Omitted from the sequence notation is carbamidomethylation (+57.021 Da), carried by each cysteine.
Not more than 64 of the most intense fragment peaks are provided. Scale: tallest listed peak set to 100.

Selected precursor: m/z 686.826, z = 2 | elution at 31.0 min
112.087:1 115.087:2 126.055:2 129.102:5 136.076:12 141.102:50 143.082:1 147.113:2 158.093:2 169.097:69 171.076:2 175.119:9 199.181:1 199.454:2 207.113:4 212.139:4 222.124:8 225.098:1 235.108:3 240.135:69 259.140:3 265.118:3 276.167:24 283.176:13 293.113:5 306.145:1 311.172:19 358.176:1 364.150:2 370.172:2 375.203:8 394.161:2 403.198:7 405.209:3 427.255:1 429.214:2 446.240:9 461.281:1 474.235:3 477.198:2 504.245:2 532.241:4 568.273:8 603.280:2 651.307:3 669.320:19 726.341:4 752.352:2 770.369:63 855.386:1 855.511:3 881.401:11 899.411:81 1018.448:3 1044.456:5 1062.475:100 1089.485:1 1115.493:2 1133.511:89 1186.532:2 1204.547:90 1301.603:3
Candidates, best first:
1. APAAYETTYETR - 99%
Modified residues: none
Share of listed intensity explained: 95%
Bond coverage: 11 of 11
Organism: Schistosoma mansoni
Order taken from the database: none
Ions assigned:
immonium R-NH3	112.09
int AA-CO	115.09
immonium Y	136.08
a2	141.10
int AA	143.08
y1-NH3	158.09
b2	169.10
y1	175.12
int AY-CO	207.11
a3	212.14
b3-H2O	222.12
int AY	235.11
b3	240.14
y2-NH3	259.14
int TY	265.12
y2	276.17
a4	283.18
int YE	293.11
int AAY	306.15
b4	311.17
int AYE	364.15
int YET	394.16
int PAAY	403.20
y3	405.21
a5	446.24
b5	474.24
int PAAYE	532.24
y4	568.27
b6	603.28
y11 2+	651.31
y5	669.32
y6-H2O	752.35
y6	770.37
y7-H2O	881.40
y7	899.41
y8-H2O	1044.46
y8	1062.48
y9-H2O	1115.49
y9	1133.51
y10-H2O	1186.53
y10	1204.55
y11	1301.60

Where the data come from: The sample was taken from Schistosoma mansoni. Protease: trypsin.